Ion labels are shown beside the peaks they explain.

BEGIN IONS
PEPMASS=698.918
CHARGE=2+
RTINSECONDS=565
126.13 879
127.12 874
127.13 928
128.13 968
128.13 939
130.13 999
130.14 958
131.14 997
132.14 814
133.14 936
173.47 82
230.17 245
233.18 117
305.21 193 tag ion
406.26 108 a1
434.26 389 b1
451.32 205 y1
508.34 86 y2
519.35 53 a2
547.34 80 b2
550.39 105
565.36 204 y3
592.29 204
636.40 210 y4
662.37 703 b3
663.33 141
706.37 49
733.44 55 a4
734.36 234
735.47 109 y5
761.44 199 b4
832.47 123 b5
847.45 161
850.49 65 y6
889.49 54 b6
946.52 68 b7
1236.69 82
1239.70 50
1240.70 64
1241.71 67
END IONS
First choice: (+304.21)-EIDVAGGK(+304.21)
Assignment confidence: 0.99
Modified residues: an iTRAQ 8-plex tag on the N-terminus and an iTRAQ 8-plex tag on K8; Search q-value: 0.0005; From protein: Small ribosomal subunit protein eS7A (RPS7A, P26786); Position in protein: 48-55; Species: Saccharomyces cerevisiae; Order not fixed by the main ion series: none

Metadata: Origin (species): Saccharomyces cerevisiae. Proteolysis was carried out with trypsin. Frag. method: HCD.